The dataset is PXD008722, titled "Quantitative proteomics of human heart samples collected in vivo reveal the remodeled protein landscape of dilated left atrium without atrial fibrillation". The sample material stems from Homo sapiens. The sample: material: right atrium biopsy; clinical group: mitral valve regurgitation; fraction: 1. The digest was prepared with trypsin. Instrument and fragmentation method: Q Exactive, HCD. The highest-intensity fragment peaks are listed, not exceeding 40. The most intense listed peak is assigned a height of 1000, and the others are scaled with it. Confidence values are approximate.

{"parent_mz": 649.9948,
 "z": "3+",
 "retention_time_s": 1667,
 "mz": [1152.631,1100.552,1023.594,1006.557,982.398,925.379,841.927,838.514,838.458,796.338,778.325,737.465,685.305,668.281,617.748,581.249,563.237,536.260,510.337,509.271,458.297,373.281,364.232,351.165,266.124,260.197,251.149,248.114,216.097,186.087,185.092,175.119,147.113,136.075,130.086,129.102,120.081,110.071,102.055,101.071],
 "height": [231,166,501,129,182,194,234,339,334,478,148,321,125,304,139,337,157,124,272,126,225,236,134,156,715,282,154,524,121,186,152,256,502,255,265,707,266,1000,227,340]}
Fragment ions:
110.071 → H immonium
266.124 → b3
129.102 → y1-H2O
248.114 → b3-H2O
147.113 → y1
1023.594 → y9
796.338 → b8
101.071 → a2
838.514 → y7
581.249 → b6
737.465 → y6
668.281 → b7
260.197 → y2
510.337 → y4
130.086 → y1-NH3
373.281 → y3
841.927 → y15++
1152.631 → y10
102.055 → E immonium
925.379 → b9
186.087 → int GQ
982.398 → b10
563.237 → b6-H2O
251.149 → int LH
185.092 → int PS
778.325 → b8-H2O
364.232 → int LHL
1006.557 → y9-NH3
216.097 → int SQ
Interpretation: GAHPSMSQEGQTNLHLLK
ID confidence: confident
Elemental formula: C82H134N26O27S
Share of listed intensity explained: 81%
Backbone bonds with an ion: 12 of 17
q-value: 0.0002
Protein: Isoform 6 of Titin (TTN, Q8WZ42-6)
Location: 4068-4085
Observed mass: 1946.963 Da
Order not fixed by the main ion series: G1-H3, P4-M6, N13-L14